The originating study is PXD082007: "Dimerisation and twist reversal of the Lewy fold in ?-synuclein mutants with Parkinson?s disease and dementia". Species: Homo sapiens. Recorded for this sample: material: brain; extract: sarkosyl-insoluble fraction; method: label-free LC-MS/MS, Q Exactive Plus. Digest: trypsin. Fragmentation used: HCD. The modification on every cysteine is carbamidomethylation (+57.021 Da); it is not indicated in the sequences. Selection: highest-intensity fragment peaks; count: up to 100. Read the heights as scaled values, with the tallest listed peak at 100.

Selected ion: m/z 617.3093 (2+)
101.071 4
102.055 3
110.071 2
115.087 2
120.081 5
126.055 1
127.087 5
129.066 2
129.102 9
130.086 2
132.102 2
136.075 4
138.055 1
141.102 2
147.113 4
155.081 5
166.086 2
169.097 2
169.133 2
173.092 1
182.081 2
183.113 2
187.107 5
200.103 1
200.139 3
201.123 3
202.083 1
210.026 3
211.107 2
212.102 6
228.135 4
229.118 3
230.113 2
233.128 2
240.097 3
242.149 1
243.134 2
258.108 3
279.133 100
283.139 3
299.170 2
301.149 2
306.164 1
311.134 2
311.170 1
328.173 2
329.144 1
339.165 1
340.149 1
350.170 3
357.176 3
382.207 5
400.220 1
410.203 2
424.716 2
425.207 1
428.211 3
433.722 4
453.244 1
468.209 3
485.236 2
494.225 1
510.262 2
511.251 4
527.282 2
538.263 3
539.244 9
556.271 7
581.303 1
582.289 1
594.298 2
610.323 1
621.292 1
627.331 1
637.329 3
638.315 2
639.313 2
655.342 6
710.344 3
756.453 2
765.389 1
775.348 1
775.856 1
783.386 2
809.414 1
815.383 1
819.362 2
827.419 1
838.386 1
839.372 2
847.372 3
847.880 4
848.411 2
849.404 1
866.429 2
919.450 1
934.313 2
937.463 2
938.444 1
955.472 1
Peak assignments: y(1) +Y (182.081); y(2) +P (279.133); y(3) +A (350.170); b(2) +QV (228.135); b(3) +E (357.176); b(4) +Q (485.236); b(5) +A (556.271); b(6) +V (655.342); b(9) +QTA (955.472); b(2)-NH3 (211.107); b(3)-H2O (339.165); b(3)-NH3 (340.149); b(4)-NH3 (468.209); b(5)-H2O (538.263); b(5)-NH3 (539.244); b(6)-H2O (637.329); b(6)-NH3 (638.315); b(7)-H2O (765.389); b(8)-H2O (866.429); b(9)-H2O (937.463); b(9)-NH3 (938.444); a(1) (101.071); a(2) (200.139); int AP-CO (141.102); int TA-H2O (155.081); int AP (169.097); int TA (173.092); int QA (200.103); int VE-CO (201.123); int QT-H2O (212.102); int VE (229.118); int QT (230.113); int EQ-H2O (240.097); int EQ (258.108); int QTA-H2O (283.139); int QAV (299.170); int QTA (301.149); int EQA-H2O (311.134); int EQA (329.144); int AVQT (400.220); int VEQA (428.211); immonium E (102.055); immonium Y (136.075)
Candidate peptides: {"QVEQAVQTAPY": 0.99}
Modified residues: none; Calculated monoisotopic mass: 1232.6037 Da; Precursor error: +0.3 ppm; Share of listed intensity explained: 64%; Bonds covered: 8 of 10; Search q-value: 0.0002; Protein: Protein bassoon (BSN, Q9UPA5); Residues: 1776-1786; Measured neutral mass: 1232.604 Da; Termini: one end was not made by the enzyme